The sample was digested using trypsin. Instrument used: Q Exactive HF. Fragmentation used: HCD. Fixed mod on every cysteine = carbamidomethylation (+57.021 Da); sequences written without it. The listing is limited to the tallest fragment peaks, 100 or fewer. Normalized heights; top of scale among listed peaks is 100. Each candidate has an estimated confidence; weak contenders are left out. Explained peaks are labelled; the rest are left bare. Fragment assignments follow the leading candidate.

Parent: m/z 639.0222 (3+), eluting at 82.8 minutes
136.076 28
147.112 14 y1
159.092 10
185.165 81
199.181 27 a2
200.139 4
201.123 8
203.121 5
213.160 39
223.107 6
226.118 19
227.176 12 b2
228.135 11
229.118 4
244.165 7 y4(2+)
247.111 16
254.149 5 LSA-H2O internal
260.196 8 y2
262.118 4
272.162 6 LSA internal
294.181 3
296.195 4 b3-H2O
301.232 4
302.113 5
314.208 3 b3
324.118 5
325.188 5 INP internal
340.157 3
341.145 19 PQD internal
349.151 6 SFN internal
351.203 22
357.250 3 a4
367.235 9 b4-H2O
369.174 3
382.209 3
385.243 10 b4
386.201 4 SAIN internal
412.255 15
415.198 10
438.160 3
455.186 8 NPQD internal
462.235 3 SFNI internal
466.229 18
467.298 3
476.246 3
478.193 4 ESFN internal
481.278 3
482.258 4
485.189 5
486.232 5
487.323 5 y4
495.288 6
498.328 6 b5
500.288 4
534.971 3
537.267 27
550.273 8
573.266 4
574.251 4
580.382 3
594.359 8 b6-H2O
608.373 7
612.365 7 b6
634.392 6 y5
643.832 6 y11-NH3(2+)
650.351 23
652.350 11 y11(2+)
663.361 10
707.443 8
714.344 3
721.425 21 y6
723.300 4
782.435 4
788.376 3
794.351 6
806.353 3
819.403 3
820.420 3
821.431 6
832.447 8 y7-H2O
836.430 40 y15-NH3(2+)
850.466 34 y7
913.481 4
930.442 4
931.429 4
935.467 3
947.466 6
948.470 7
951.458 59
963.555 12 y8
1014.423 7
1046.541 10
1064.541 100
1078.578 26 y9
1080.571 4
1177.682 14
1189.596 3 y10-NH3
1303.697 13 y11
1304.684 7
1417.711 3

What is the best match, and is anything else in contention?
ILSAINPQDIESFNILK [0.99]

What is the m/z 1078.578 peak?
m/z 1078.578 is due to y9, that is, the last 9 residues (DIESFNILK), charge 1+.

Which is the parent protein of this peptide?
Outer membrane protein (PBR_0332, D8DXY3), residues 200 to 216.

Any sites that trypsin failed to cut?
None present.

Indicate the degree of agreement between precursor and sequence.
m/z calculated: 639.0227. Resulting error: -0.8 ppm.